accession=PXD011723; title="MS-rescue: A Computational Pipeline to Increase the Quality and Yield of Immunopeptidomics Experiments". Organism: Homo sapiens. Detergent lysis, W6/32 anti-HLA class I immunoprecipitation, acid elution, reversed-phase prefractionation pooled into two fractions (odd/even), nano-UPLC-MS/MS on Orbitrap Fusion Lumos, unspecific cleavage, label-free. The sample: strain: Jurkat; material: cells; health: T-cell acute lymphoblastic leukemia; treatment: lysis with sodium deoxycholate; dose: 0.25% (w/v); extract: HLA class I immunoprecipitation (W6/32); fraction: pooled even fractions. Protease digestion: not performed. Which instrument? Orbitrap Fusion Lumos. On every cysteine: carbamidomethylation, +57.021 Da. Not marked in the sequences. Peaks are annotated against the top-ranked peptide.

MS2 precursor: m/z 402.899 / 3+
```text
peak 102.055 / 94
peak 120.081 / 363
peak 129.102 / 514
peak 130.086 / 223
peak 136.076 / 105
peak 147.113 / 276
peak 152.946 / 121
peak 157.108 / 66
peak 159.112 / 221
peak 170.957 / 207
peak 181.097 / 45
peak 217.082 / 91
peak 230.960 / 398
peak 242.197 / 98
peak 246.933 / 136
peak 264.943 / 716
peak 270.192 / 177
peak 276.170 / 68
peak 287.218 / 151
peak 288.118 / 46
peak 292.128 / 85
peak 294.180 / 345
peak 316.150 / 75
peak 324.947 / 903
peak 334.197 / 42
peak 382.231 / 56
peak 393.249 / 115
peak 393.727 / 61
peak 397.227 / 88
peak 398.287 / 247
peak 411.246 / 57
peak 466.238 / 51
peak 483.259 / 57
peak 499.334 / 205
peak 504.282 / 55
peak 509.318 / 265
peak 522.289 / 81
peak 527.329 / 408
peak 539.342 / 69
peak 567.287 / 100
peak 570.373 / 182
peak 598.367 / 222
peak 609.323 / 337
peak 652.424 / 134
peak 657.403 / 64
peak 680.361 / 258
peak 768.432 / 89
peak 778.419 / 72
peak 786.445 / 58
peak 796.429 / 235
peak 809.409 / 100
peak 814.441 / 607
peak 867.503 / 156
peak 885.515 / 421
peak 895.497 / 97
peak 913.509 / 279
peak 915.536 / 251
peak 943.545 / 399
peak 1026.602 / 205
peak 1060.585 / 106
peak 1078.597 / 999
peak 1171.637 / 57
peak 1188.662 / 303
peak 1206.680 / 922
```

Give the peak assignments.
102.055 imm E
120.081 imm F
129.102 y1-H2O
130.086 y1-NH3
147.113 y1
242.197 a2
270.192 b2
276.170 y2-H2O
288.118 int EAS
294.180 y2
316.150 int SEV
334.197 b6-H2O++
393.249 y3
397.227 precursor-NH3+++
398.287 b3
499.334 a4
504.282 y4-H2O
509.318 b4-H2O
522.289 y4
527.329 b4
570.373 a5
598.367 b5
609.323 y5
680.361 y6
786.445 a7
796.429 b7-H2O
809.409 y7
814.441 b7
885.515 a8
895.497 b8-H2O
913.509 b8
1060.585 b9
1206.680 precursor

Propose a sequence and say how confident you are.
1. RLKEASEVFK, probability 99%

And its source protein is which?
N-alpha-acetyltransferase 16, NatA auxiliary subunit (NAA16, Q6N069), residues 239 to 248.

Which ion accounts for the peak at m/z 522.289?
m/z 522.289, ion y4, the last 4 residues (EVFK), charge 1+.

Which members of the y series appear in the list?
y1, y2, y3, y4, y5, y6 and y7.

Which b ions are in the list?
b2, b3, b4, b5, b7, b8 and b9.